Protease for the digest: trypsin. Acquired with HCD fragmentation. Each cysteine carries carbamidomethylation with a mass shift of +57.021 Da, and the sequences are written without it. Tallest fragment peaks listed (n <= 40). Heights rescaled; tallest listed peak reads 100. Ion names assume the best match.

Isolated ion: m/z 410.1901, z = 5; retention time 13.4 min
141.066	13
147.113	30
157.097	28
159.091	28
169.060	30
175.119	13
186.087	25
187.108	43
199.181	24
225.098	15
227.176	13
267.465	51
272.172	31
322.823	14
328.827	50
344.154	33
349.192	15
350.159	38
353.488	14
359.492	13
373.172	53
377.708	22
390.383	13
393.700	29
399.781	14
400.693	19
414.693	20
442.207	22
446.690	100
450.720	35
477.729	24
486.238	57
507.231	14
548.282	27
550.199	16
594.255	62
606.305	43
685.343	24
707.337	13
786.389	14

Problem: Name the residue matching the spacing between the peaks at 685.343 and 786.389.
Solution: Delta = 101.046; match: threonine (T) (residue mass 101.048).

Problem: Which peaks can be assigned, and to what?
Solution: [(147.113, "y1"), (159.091, "Imm-W"), (169.060, "b2-NH3"), (186.087, "b2"), (359.492, "b10(3+)"), (373.172, "b7(2+)"), (393.700, "y6(2+)"), (442.207, "y7-NH3(2+)"), (446.690, "b8(2+)"), (450.720, "y7(2+)"), (477.729, "y8-NH3(2+)"), (486.238, "y8(2+)"), (548.282, "y4"), (685.343, "y5"), (786.389, "y6")]

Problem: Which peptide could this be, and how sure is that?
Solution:
1. GQHEVHGM[Oxidation]PSANTHNTWK (confidence 99%)

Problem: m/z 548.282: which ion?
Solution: It is y4 at m/z 548.282: the last 4 residues (NTWK), charge 1+.

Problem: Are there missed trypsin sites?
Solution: Zero missed sites.